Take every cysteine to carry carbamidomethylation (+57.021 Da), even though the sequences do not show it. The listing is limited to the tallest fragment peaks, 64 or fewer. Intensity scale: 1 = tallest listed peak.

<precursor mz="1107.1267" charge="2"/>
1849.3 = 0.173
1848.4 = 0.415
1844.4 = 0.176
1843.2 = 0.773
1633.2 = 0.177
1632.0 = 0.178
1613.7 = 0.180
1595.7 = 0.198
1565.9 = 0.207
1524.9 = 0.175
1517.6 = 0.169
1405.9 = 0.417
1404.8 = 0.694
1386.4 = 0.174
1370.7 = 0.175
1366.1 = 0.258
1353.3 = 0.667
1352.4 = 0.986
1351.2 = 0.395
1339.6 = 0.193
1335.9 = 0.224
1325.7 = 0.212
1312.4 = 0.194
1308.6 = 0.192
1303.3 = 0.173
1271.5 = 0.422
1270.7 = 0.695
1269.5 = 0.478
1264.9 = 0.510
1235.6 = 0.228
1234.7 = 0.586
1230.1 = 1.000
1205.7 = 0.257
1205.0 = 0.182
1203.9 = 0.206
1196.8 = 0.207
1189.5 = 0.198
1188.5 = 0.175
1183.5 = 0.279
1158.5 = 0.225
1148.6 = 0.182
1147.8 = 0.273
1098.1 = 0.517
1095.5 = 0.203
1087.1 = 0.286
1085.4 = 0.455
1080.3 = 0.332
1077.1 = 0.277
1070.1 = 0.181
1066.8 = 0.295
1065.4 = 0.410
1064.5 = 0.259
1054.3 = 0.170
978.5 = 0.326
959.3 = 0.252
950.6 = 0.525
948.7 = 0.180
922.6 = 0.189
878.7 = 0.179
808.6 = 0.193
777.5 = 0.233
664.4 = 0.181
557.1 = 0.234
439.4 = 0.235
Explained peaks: 664.4 [y6] | 777.5 [y7] | 878.7 [y8] | 1147.8 [y11] | 1234.7 [y12] | 1404.8 [y14] | 1843.2 [y18] | 1066.8 [b10] | 1335.9 [b13] | 1098.1 [p-H2O++] | 1148.6 [y11 13C] | 1235.6 [y12 13C] | 1405.9 [y14 13C] | 1844.4 [y18 13C]
Likeliest peptide: EIKPDIIGISGVLTLAIDSMK (0.90)
Modified residues: none
Molecular formula: C99H173N23O31S
Calculated mass: 2212.2389 Da
Error: -0.0 ppm
Intensity explained: 25%
Bond coverage: 7 of 20
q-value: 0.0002
Source protein: Quaternary-amine-specific corrinoid protein (mtqC, P0DX07)
Location: 139-159
Observed mass: 2212.239 Da
Stretches of unproven order: E1-K3, P4-I7, G8-I9, G11-L13, A16-K21

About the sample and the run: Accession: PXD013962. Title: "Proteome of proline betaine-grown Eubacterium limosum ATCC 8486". The sample originates from Eubacterium limosum. The study asks which enzymes let the human gut acetogen Eubacterium limosum demethylate proline betaine to N-methyl proline. Cells grown on defined medium with proline betaine were profiled by proteomics, and the proteomes were compared with lactate-grown cells to find the proline betaine:tetrahydrofolate methyltransferase system. Anaerobic cultures harvested at OD600 0.45; cryogrinding, RIPA and urea/thiourea lysis, TCA precipitation, trypsin digestion; 2D LC (high-pH C18, 8 fractions, then low-pH C18) on Orbitrap Fusion with CID/ETD ion-trap MS2. Experimental condition: strain: ATCC 8486; material: cells; medium: defined medium with 50 mM proline betaine; treatment: growth substrate proline betaine. The peptides result from digestion with trypsin. The mass spectrometer used for acquisition was Orbitrap Fusion. Fragment masses are of low resolution, good to about 0.5 m/z.